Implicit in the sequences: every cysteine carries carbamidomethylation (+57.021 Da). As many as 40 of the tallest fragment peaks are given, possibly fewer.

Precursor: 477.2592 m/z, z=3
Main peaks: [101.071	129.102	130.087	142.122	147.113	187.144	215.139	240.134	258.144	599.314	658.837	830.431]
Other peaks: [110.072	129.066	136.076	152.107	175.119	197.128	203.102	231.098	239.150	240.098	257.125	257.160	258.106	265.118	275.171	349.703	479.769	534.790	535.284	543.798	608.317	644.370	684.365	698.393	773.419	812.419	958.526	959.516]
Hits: {"LTEQKGEQQIQK": "99%"}
Chemical formula: C60H104N18O22; Calculated mass: 1428.7573 Da; Intensity explained: 76%; Bonds covered: 9 of 11; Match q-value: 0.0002; Precursor neutral mass: 1428.756 Da; Residues whose order the peaks leave open: Q8-I10
Peak assignments: 147.113 [y1+]; 275.171 [y2+]; 644.370 [y5+]; 773.419 [y6+]; 830.431 [y7+]; 958.526 [y8+]; 479.769 [y8++]; 543.798 [y9++]; 608.317 [y10++]; 658.837 [y11++]; 215.139 [b2+]; 129.102 [y1-H2O+]; 130.087 [y1-NH3+]; 257.160 [y2-H2O+]; 258.144 [y2-NH3+]; 812.419 [y7-H2O+]; 534.790 [y9-H2O++]; 535.284 [y9-NH3++]; 599.314 [y10-H2O++]; 197.128 [b2-H2O+]; 187.144 [a2+]; 203.102 [int. TE-CO]; 231.098 [int. TE]; 240.098 [int. EQ-H2O]; 257.125 [int. QQ]; 258.106 [int. EQ]; 101.071 [immonium Q]

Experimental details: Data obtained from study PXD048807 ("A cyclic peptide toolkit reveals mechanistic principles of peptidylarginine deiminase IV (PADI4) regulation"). The sample analysed here came from Mus musculus. Sample details: strain: E14 mouse embryonic stem cells; material: cell lysate; genotype: stable expression of human PADI4; extract: cyclic peptide pull-down. Digestion enzyme: trypsin. Fragmentation was carried out by HCD, with Q Exactive as the instrument.